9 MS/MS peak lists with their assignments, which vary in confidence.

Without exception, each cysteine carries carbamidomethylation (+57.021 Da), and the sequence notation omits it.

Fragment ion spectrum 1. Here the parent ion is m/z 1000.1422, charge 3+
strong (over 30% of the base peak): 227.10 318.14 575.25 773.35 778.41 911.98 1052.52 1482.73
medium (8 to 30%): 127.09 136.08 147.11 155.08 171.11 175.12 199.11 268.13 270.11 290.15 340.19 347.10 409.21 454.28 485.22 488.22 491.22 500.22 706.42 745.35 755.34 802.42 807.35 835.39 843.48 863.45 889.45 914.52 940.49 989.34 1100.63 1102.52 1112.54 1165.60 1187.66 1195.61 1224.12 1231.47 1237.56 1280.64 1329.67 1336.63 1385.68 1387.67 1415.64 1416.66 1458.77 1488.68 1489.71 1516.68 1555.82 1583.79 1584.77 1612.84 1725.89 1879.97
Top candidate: Q[Deamidated]SSAISPTPEISSETPGYIYSSNFHAVK, probability 70%; or QSSAISPTPEISSETPGYIYSSNFHAVK at M+1, probability 20%
A deamidated peptide is hard to tell from a heavier isotope of the unmodified one.
Fragment assignments, assuming the first:
* 147.11 = y1
* 454.28 = y4
* 802.42 = y7
* 889.45 = y8
* 1052.52 = y9
* 1165.60 = y10
* 1385.68 = y12
* 1482.73 = y13
* 1583.79 = y14
* 1112.54 = b11
* 1415.64 = b14
* 1516.68 = b15
* 318.14 = internal-PGY
* 340.19 = internal-PEI
* 136.08 = Y immonium

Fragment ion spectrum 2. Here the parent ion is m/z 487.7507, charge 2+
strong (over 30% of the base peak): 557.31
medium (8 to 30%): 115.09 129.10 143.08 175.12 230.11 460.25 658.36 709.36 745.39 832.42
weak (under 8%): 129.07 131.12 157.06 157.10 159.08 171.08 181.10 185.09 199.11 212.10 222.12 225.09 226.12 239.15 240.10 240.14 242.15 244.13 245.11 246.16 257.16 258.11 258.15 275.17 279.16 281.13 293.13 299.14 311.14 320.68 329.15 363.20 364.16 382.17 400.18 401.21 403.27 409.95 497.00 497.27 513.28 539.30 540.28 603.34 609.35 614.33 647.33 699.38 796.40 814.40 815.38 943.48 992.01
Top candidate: AASSTPPSTR, probability 99%
Mods: none | Share of listed intensity explained: 68% | Order taken from the database: S8-T9
Fragment assignments:
* 175.12 = y1
* 363.20 = y3
* 460.25 = y4
* 557.31 = y5
* 279.16 = y5²⁺
* 658.36 = y6
* 745.39 = y7
* 832.42 = y8
* 143.08 = b2
* 230.11 = b3
* 539.30 = y5-H2O
* 540.28 = y5-NH3
* 320.68 = y6-H2O²⁺
* 815.38 = y8-NH3
* 212.10 = b3-H2O
* 299.14 = b4-H2O
* 400.18 = b5-H2O
* 115.09 = a2
* 157.10 = internal-PS-CO
* 159.08 = internal-AS
* 181.10 = internal-TP-H2O
* 185.09 = internal-PS
* 199.11 = internal-TP

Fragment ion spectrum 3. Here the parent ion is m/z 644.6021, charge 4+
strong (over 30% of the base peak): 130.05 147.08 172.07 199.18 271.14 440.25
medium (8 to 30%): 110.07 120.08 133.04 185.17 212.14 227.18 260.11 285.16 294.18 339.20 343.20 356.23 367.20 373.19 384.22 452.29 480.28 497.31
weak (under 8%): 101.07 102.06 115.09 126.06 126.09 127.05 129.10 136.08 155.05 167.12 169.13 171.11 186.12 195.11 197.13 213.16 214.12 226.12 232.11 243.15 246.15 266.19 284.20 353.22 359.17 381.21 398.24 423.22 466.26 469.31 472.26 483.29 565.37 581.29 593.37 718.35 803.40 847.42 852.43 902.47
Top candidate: LLGNVLVCVLAHHFGKEFTPPVQ, probability 90%
Mods: only the fixed ones | Share of listed intensity explained: 83% | Order taken from the database: L6-T19
Fragment assignments:
* 147.08 = y1
* 246.15 = y2
* 343.20 = y3
* 440.25 = y4
* 227.18 = b2
* 284.20 = b3
* 398.24 = b4
* 497.31 = b5
* 130.05 = y1-NH3
* 423.22 = y4-NH3
* 266.19 = b3-H2O
* 381.21 = b4-NH3
* 480.28 = b5-NH3
* 593.37 = b6-NH3
* 199.18 = a2
* 469.31 = a5
* 167.12 = internal-PP-CO
* 169.13 = internal-PV-CO
* 171.11 = internal-LG
* 172.07 = internal-GN
* 185.17 = internal-VL-CO
* 186.12 = internal-GK
* 195.11 = internal-PP
* 197.13 = internal-PV
* 213.16 = internal-VL
* 214.12 = internal-NV
* 232.11 = internal-VC-CO
* 260.11 = internal-VC
* 271.14 = internal-GNV
* 285.16 = internal-LGN
* 294.18 = internal-PPV
* 359.17 = internal-VCV
* 373.19 = internal-LVC
* 384.22 = internal-LGNV
* 472.26 = internal-VLVC
* 101.07 = Q immonium
* 102.06 = E immonium
* 110.07 = H immonium
* 120.08 = F immonium
* 133.04 = C(cam) immonium

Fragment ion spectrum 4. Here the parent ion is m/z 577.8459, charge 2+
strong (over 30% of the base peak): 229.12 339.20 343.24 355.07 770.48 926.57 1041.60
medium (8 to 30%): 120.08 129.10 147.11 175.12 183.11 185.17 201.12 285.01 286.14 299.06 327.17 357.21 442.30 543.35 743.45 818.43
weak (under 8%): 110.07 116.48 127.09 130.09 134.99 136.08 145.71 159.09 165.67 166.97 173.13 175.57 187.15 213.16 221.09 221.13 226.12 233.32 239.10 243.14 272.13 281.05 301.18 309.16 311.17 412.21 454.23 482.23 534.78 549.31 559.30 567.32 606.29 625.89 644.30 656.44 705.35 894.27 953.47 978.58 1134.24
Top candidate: IDGVNLTVPVK, probability 99%
Mods: none | Share of listed intensity explained: 48% | Order taken from the database: P9-V10
Fragment assignments:
* 147.11 = y1
* 343.24 = y3
* 442.30 = y4
* 543.35 = y5
* 656.44 = y6
* 770.48 = y7
* 926.57 = y9
* 1041.60 = y10
* 229.12 = b2
* 286.14 = b3
* 129.10 = y1-H2O
* 130.09 = y1-NH3
* 482.23 = b5-NH3
* 201.12 = a2
* 272.13 = internal-DGV

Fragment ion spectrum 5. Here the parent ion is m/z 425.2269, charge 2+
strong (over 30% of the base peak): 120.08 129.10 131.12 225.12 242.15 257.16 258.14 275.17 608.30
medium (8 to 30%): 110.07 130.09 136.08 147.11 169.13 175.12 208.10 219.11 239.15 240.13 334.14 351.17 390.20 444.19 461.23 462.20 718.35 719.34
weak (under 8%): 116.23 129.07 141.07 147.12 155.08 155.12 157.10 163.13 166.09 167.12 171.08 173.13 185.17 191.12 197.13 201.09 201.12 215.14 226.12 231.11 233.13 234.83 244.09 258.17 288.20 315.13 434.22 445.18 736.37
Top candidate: IQFADQK, probability 99%
Mods: none | Share of listed intensity explained: 68% | Order taken from the database: none
Fragment assignments:
* 147.11 = y1
* 275.17 = y2
* 390.20 = y3
* 461.23 = y4
* 608.30 = y5
* 736.37 = y6
* 242.15 = b2
* 129.10 = y1-H2O
* 130.09 = y1-NH3
* 257.16 = y2-H2O
* 258.14 = y2-NH3
* 718.35 = y6-H2O
* 719.34 = y6-NH3
* 225.12 = b2-NH3
* 191.12 = internal-FA-CO
* 219.11 = internal-FA
* 244.09 = internal-DQ
* 315.13 = internal-ADQ
* 334.14 = internal-FAD
* 462.20 = internal-QFAD
* 120.08 = F immonium

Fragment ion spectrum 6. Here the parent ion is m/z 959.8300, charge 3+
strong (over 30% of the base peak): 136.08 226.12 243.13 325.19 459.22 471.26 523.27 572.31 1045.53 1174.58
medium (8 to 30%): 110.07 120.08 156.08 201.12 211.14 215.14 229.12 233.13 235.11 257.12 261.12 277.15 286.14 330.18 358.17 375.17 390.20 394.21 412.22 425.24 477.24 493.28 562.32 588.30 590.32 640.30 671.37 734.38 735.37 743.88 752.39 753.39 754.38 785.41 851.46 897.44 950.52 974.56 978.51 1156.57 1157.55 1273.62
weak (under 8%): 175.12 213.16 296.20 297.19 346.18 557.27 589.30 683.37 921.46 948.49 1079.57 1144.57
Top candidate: LEFSIYPAPQVSTAVVEPYNSILTTH at M+1, probability 90%
Mods: none | Share of listed intensity explained: 78% | Order taken from the database: L1-E2, P7-A8, P9-V15, S21-I22
Fragment assignments:
* 156.08 = y1
* 257.12 = y2
* 358.17 = y3
* 471.26 = y4
* 671.37 = y6
* 785.41 = y7
* 948.49 = y8
* 1045.53 = y9
* 523.27 = y9²⁺
* 1174.58 = y10
* 1273.62 = y11
* 978.51 = y18²⁺
* 243.13 = b2
* 390.20 = b3
* 477.24 = b4
* 590.32 = b5
* 753.39 = b6
* 921.46 = b8
* 1156.57 = y10-H2O
* 1157.55 = y10-NH3
* 459.22 = b4-H2O
* 572.31 = b5-H2O
* 735.37 = b6-H2O
* 215.14 = a2
* 201.12 = internal-SI
* 226.12 = internal-PQ
* 229.12 = internal-VE
* 233.13 = internal-YP-CO
* 235.11 = internal-FS
* 261.12 = internal-YP
* 277.15 = internal-IY
* 325.19 = internal-PQV
* 375.17 = internal-PYN
* 394.21 = internal-PAPQ
* 425.24 = internal-VVEP
* 493.28 = internal-PAPQV
* 110.07 = H immonium
* 120.08 = F immonium
* 136.08 = Y immonium

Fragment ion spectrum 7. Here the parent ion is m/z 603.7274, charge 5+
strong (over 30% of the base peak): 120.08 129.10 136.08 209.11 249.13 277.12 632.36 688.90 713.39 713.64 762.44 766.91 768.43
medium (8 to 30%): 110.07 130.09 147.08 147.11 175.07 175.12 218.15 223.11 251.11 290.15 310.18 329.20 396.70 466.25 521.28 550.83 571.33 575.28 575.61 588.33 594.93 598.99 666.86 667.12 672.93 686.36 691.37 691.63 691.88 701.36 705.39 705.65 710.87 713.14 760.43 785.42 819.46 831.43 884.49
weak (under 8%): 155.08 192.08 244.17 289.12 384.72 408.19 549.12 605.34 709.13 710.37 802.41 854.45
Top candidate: [Acetyl]-FNLLSSKGADKSSNFLYLQVKGEVEAK, probability 90%
Mods: acetylation on the N-terminus | Share of listed intensity explained: 38% | Order taken from the database: F1-S13, L18-V20, K21-E25
Fragment assignments:
* 147.11 = y1
* 218.15 = y2
* 760.43 = y7
* 550.83 = y10²⁺
* 632.36 = y11²⁺
* 688.90 = y12²⁺
* 762.44 = y13²⁺
* 819.46 = y14²⁺
* 129.10 = y1-H2O
* 130.09 = y1-NH3
* 686.36 = b6-H2O
* 289.12 = internal-SSN
* 120.08 = F immonium
* 136.08 = Y immonium

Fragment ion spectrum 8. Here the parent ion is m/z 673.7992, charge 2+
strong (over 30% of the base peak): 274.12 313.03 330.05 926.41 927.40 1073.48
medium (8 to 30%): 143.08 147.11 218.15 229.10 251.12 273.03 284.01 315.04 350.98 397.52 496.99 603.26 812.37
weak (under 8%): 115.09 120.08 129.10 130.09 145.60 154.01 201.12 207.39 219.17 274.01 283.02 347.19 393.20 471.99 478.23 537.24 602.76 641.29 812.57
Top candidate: AAMFNGNYMEAK, probability 99%
Mods: none | Share of listed intensity explained: 37% | Order taken from the database: G6-N7
Fragment assignments:
* 147.11 = y1
* 218.15 = y2
* 347.19 = y3
* 478.23 = y4
* 641.29 = y5
* 812.37 = y7
* 926.41 = y8
* 1073.48 = y9
* 537.24 = y9²⁺
* 602.76 = y10²⁺
* 143.08 = b2
* 274.12 = b3
* 129.10 = y1-H2O
* 130.09 = y1-NH3
* 201.12 = y2-NH3
* 115.09 = a2
* 120.08 = F immonium

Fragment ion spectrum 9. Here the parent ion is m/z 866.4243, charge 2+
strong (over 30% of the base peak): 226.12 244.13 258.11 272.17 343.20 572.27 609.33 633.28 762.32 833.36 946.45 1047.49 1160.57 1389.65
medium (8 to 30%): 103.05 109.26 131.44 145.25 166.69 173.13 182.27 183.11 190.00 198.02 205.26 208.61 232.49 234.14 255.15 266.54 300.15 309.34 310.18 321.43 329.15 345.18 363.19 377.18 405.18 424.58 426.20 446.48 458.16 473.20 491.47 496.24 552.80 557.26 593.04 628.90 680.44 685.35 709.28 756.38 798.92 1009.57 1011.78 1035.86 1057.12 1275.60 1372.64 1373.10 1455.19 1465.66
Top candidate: [Carbamyl]-SIVNDLTIAESNCPR, probability 99%
Mods: carbamylation on the N-terminus | Share of listed intensity explained: 55% | Order taken from the database: S1-I2, S11-C13, P14-R15
Fragment assignments:
* 272.17 = y2
* 633.28 = y5
* 762.32 = y6
* 833.36 = y7
* 946.45 = y8
* 1047.49 = y9
* 1160.57 = y10
* 1275.60 = y11
* 1389.65 = y12
* 244.13 = b2
* 343.20 = b3
* 572.27 = b5
* 685.35 = b6
* 255.15 = y2-NH3
* 226.12 = b2-H2O
* 103.05 = a1
* 329.15 = internal-VND

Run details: Sample: Homo sapiens. Fragmentation mode: HCD.